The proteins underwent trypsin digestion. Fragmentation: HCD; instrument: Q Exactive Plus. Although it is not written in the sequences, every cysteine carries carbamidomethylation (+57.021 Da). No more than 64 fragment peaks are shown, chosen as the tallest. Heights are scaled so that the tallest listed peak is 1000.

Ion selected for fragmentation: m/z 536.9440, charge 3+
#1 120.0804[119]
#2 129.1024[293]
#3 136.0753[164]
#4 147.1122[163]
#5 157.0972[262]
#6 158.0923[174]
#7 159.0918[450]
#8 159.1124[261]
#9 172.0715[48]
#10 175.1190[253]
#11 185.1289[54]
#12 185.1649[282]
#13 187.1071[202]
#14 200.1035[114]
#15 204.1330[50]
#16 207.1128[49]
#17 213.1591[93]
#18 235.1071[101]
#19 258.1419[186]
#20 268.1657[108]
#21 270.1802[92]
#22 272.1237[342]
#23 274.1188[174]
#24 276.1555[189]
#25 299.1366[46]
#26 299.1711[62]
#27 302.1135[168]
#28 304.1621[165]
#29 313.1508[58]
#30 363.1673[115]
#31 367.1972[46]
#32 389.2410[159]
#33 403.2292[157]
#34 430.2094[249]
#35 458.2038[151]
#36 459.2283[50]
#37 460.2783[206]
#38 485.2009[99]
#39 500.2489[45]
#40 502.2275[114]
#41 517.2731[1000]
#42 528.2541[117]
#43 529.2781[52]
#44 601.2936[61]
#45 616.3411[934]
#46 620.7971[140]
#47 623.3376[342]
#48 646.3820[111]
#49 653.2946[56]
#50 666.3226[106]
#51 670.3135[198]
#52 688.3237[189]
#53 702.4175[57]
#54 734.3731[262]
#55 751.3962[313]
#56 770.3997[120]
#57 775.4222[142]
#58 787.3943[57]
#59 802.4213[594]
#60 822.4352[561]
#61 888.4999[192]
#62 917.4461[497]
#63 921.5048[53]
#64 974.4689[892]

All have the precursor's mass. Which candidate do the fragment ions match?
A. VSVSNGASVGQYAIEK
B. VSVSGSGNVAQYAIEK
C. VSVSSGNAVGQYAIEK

B

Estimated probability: 99%
Fragment annotation: 129.1024 y1-H2O, 136.0753 immonium Y, 147.1122 y1, 159.1124 a2, 187.1071 b2, 258.1419 y2-H2O, 268.1657 b3-H2O, 276.1555 y2, 299.1711 internal VAQ, 363.1673 internal AQY, 367.1972 y6-H2O²⁺, 389.2410 y3, 460.2783 y4, 623.3376 y5, 670.3135 b8-H2O, 688.3237 b8, 734.3731 y6-NH3, 751.3962 y6, 787.3943 b9, 822.4352 y7, 921.5048 y8